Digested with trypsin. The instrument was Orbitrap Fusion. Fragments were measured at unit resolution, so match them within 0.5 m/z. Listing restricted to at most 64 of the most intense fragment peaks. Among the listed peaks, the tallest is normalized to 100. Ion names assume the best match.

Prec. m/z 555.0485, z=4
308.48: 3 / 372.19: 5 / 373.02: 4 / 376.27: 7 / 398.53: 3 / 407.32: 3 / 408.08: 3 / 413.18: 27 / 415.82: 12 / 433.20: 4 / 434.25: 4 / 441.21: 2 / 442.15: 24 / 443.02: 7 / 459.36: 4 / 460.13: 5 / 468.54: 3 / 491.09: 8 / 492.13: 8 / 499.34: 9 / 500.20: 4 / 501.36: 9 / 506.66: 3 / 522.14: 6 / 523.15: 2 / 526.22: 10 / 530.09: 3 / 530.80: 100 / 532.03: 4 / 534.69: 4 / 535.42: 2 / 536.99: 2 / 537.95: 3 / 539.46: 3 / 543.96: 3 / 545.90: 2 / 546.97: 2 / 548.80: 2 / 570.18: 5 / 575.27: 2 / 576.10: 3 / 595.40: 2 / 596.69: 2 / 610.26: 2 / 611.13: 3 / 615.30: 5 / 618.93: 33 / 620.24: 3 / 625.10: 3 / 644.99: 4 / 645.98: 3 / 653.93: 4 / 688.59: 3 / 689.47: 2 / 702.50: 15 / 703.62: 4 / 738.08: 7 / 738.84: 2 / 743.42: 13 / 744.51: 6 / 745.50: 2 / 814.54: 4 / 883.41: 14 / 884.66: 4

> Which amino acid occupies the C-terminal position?
Lysine, i.e. K.

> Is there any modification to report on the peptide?
Yes, as follows: a TMT 6/10/11-plex tag on the N-terminus, phosphorylation on S8, phosphorylation on S12, a TMT 6/10/11-plex tag on K14 and a TMT 6/10/11-plex tag on K15.

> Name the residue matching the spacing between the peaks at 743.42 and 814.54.
The match is alanine (A): gap 71.12, residue mass 71.04.

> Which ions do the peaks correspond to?
376.27,y_1
415.82,y_3++
499.34,y_4++
618.93,y_7++
413.18,y_7+++
702.50,y_8++
501.36,b_3
615.30,b_5
743.42,b_6
814.54,b_7
883.41,b_8-H3PO4
442.15,b_8-H3PO4++
526.22,b_10-H3PO4++
530.80,precursor-H3PO4++++
744.51,b_6 M+1

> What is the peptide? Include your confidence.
{"[TMT6plex]-ASIGGQAS[Phospho]PAAS[Phospho]PK[TMT6plex]K[TMT6plex]": "very high, 99%"}